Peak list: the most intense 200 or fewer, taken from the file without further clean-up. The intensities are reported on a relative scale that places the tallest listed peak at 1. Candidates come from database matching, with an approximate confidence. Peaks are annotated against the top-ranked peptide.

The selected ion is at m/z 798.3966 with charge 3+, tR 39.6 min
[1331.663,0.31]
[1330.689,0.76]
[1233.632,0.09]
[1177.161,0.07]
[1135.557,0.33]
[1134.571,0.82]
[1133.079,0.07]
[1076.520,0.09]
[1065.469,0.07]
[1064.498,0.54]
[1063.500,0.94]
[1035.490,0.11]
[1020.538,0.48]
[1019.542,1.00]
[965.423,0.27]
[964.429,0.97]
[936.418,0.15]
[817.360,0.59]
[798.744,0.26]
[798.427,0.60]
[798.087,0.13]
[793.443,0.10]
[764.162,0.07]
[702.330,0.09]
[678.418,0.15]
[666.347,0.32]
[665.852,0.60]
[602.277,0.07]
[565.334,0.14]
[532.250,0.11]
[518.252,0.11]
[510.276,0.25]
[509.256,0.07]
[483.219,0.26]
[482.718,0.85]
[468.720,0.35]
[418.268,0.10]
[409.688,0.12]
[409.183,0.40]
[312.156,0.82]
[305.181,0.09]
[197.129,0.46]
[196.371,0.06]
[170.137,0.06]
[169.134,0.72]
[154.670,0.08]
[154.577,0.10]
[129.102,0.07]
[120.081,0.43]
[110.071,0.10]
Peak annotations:
  305.18 y3 +ASK
  418.27 y4 +L
  565.33 y5 +F
  678.42 y6 +I
  793.44 y7 +D
  1019.54 y9 +PE
  510.28 y9++
  1134.57 y10 +D
  1233.63 y11 +V
  1330.69 y12 +P
  665.85 y12++
  1076.52 y19++
  702.33 b6
  817.36 b7 +D
  409.18 b7++
  964.43 b8 +F
  482.72 b8++
  1063.50 b9 +V
  532.25 b9++
  129.10 y1-H2O
  169.13 VP-CO internal
  197.13 VP internal
  312.16 PVD internal
  110.07 immonium H
  120.08 immonium F
  170.14 VP-CO internal 13C
  409.69 b7++ 13C
  483.22 b8++ 13C
  1020.54 y9 13C
  1064.50 b9 13C
Putative peptide: IQHHDADFVPVDPEDIFLASK (99%)
PTMs: none
Theoretical neutral mass: 2392.1699 Da
Bonds covered: 13 of 20
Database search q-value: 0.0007
Measured neutral mass: 2392.168 Da
Residues the ladder does not order: I1-Q2, H3-A6, P13-E14, A19-K21

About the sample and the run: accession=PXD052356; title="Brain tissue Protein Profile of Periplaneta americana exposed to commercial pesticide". Organism(s): Periplaneta americana. Conditions of this sample: material: brain tissue; treatment: commercial pesticide (Laxman Rekha). Digested with trypsin. The instrument was Q Exactive, and the fragmentation method was HCD.